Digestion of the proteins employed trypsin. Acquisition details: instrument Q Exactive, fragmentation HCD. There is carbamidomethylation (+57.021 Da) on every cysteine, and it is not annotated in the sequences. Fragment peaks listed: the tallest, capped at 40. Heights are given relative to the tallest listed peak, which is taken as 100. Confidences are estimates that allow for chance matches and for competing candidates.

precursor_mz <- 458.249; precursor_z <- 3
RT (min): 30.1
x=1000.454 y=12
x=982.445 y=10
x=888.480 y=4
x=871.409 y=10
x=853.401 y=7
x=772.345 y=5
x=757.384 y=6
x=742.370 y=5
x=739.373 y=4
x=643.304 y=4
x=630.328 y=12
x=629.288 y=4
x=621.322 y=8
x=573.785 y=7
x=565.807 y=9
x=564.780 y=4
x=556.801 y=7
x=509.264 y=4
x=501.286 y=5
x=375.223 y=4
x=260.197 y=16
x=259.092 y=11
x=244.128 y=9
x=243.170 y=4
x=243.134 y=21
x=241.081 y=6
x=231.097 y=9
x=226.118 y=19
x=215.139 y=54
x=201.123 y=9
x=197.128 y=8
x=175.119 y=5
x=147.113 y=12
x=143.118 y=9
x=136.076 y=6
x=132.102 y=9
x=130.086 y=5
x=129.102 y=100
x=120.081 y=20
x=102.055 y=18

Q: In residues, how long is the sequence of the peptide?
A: The peptide has 11 residues.

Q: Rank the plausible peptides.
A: IEEIERDLDKL
Estimated probability: 0.99

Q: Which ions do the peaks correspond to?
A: 102.055 = imm. E, 132.102 = y1, 215.139 = a2, 243.134 = b2, 243.170 = y2-NH3, 260.197 = y2, 375.223 = y3, 501.286 = y8++, 556.801 = y9-H2O++, 565.807 = y9++, 621.322 = b10++, 630.328 = y10++, 888.480 = y7

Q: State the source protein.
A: Uncharacterized protein (VSAL_I2431, B6EK61), residues 116 to 126.